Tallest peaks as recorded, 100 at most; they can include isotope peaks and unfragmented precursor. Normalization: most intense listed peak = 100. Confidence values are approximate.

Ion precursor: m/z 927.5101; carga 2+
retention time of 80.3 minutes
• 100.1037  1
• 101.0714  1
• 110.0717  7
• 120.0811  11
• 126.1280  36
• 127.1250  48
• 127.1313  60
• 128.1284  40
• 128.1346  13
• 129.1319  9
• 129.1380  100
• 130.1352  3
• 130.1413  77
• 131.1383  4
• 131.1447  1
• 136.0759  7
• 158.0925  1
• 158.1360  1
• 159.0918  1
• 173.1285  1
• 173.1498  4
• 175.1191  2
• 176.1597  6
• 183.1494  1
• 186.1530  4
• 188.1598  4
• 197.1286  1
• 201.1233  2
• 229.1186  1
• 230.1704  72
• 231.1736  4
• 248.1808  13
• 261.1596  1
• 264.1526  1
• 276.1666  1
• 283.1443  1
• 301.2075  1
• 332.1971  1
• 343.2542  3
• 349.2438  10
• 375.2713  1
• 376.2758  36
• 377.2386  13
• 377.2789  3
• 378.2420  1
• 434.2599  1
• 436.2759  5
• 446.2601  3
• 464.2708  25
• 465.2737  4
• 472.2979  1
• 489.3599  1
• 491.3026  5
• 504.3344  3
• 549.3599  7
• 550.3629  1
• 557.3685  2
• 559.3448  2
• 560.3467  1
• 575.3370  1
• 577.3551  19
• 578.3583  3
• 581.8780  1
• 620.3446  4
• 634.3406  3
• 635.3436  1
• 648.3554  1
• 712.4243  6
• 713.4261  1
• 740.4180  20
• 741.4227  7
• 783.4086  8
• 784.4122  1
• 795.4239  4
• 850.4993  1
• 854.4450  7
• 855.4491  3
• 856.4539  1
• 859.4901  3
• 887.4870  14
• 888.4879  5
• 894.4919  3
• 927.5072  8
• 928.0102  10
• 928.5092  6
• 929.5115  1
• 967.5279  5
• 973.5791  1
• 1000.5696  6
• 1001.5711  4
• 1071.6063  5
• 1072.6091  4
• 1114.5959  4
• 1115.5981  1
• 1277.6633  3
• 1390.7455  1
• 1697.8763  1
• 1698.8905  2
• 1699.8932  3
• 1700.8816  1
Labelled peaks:
mz,ion
120.0811,imm(F)
126.1280,reporter
127.1250,reporter
127.1313,reporter
128.1284,reporter
128.1346,reporter
129.1319,reporter
129.1380,reporter
130.1352,reporter
130.1413,reporter
131.1383,reporter
131.1447,reporter
136.0759,imm(Y)
173.1285,int SL-CO
201.1233,int SL
230.1704,cleaved tag
231.1736,cleaved tag isotope
261.1596,int FL
332.1971,int FLA
349.2438,a1
376.2758,y1
377.2386,b1
377.2789,y1 isotope
378.2420,b1 isotope
436.2759,a2
446.2601,b2-H2O
464.2708,b2
465.2737,b2 isotope
491.3026,y2
549.3599,a3
550.3629,a3 isotope
559.3448,b3-H2O
560.3467,b3-H2O isotope
577.3551,b3
578.3583,b3 isotope
620.3446,y3
712.4243,a4
713.4261,a4 isotope
740.4180,b4
741.4227,b4 isotope
783.4086,y4
784.4122,y4 isotope
854.4450,y5
855.4491,y5 isotope
856.4539,y5 2nd isotope
859.4901,a5
887.4870,b5
888.4879,b5 isotope
927.5072,parent^2+
928.0102,parent^2+ isotope
928.5092,parent^2+ 2nd isotope
967.5279,y6
1000.5696,b6
1001.5711,b6 isotope
1071.6063,b7
1072.6091,b7 isotope
1114.5959,y7
1115.5981,y7 isotope
1277.6633,y8
1390.7455,y9
Suggested sequence: (+229.16)-FSLYFLAYEDK(+229.16)
Assignment confidence: 0.99
Alternative assignments: n/a
Chemical formula: C85[13C]8H134N14[15N]2O23
Explained intensity: 90%
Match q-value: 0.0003
Source protein: Lactoylglutathione lyase (Glo1, Q9CPU0)
Taxon: Mus musculus

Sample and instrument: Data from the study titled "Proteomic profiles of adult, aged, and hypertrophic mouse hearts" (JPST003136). Sample source (organism): Mus musculus. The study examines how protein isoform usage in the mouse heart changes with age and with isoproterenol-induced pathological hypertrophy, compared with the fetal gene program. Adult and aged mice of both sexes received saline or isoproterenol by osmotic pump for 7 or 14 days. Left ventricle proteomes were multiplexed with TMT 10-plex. The digest was prepared with trypsin. These are HCD spectra acquired on Q Exactive.